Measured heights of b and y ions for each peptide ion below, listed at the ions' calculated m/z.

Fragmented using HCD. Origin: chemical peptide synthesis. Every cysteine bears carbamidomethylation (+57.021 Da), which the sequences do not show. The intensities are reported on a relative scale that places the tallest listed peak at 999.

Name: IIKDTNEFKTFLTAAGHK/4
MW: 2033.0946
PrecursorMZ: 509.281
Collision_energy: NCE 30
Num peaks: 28
147.11 361 y_1
206.62 123 y_4 2+
227.18 302 b_2
242.14 117 y_5 2+
284.17 182 y_2
292.66 255 y_6 2+
341.19 310 y_3
343.20 251 b_6 2+
412.23 715 y_4
473.26 109 y_9 2+
481.25 72 b_8 2+
483.27 999 y_5
484.27 168 b_12 3+
522.28 69 y_14 3+
584.32 890 y_6
584.32 890 b_16 3+
595.82 102 b_10 2+
603.32 636 y_16 3+
610.84 104 y_11 2+
641.01 242 y_17 3+
669.36 357 b_11 2+
675.36 109 y_12 2+
697.40 166 y_7
725.90 196 b_12 2+
814.43 117 b_7
840.42 180 y_15 2+
945.52 127 y_9
961.50 117 b_8

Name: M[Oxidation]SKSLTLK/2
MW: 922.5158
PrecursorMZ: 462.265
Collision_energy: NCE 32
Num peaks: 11
147.11 999 y_1
235.07 79 b_2
260.20 243 y_2
345.23 53 y_6 2+
361.24 107 y_3
363.17 51 b_3
561.36 275 y_5
664.33 120 b_6
689.46 90 y_6
776.49 112 y_7
777.42 50 b_7

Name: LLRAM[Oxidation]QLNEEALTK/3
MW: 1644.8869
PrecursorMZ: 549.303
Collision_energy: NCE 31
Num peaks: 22
147.11 152 y_1
227.18 61 b_2
248.16 164 y_2
301.18 88 b_5 2+
361.24 84 y_3
365.21 352 b_6 2+
383.28 54 b_3
421.75 70 b_7 2+
432.28 159 y_4
454.31 24 b_4
543.29 104 b_9 2+
561.32 220 y_5
601.35 247 b_5
607.81 27 b_10 2+
690.37 349 y_6
710.37 179 y_12 2+
729.41 760 b_6
766.91 186 y_13 2+
804.41 999 y_7
842.49 112 b_7
917.49 154 y_8
956.53 37 b_8

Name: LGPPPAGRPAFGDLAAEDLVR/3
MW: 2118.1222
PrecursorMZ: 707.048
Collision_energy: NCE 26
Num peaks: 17
171.11 45 b_2
175.12 63 y_1
268.17 96 b_3
365.22 50 b_4
387.27 45 y_3
502.30 34 y_4
617.32 23 b_13 2+
631.34 43 y_5
702.38 85 y_6
773.42 93 y_7
793.92 33 y_15 2+
829.44 44 y_16 2+
877.96 733 y_17 2+
886.50 57 y_8
926.49 999 y_18 2+
975.02 60 y_19 2+
1003.53 109 y_20 2+